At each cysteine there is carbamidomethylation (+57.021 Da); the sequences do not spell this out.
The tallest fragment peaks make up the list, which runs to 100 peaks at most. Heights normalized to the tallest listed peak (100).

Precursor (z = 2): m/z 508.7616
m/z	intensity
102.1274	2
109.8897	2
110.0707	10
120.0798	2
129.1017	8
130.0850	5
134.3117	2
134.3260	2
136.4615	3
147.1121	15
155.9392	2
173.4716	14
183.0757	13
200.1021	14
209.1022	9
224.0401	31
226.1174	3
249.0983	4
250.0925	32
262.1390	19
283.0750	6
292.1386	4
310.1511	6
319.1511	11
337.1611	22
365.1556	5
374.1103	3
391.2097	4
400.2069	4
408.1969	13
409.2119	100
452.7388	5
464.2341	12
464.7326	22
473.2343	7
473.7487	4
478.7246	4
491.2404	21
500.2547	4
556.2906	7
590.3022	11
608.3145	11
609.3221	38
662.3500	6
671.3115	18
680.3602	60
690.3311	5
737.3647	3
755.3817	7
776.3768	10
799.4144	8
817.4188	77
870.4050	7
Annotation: 409.2119: y3 | 817.4188: y7 | 680.3602: y6 | 609.3221: y5 | 464.7326: y8-NH3(2+) | 337.1611: b3 | 491.2404: b5-H2O | 262.1390: y2 | 147.1121: y1 | 200.1021: b2 | 183.0757: b2-NH3 | 408.1969: b4 | 464.2341: y8-H2O(2+) | 608.3145: b6 | 590.3022: b6-H2O | 319.1511: b3-H2O | 110.0707: imm. H | 209.1022: internal HA | 129.1017: y1-H2O | 799.4144: y7-H2O | 870.4050: b8 | 755.3817: b7 | 310.1511: internal HAT | 662.3500: y6-H2O | 130.0850: y1-NH3 | 292.1386: internal HAT-H2O | 400.2069: y7-H2O(2+) | 737.3647: b7-H2O | 120.0798: imm. F
Proposed peptide: AQHATVFDK, probability 0.99
Error: -0.0 ppm | Share of listed intensity explained: 75% | Cleavages seen: 6 of 8 | Protein match: 40S ribosomal protein S25 (rps25, B6K7G2) | Location: 16-24

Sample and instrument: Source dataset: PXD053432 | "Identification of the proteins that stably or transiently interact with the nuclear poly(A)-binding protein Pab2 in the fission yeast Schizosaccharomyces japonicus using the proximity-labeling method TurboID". Material from Schizosaccharomyces japonicus was analysed. Sample details: material: vegetative cells; genotype: parental strain (untagged); treatment: no bait (parental control); extract: streptavidin enrichment of biotinylated proteins. Proteolysis: trypsin. Fragment spectra were generated by HCD and measured on Orbitrap Fusion.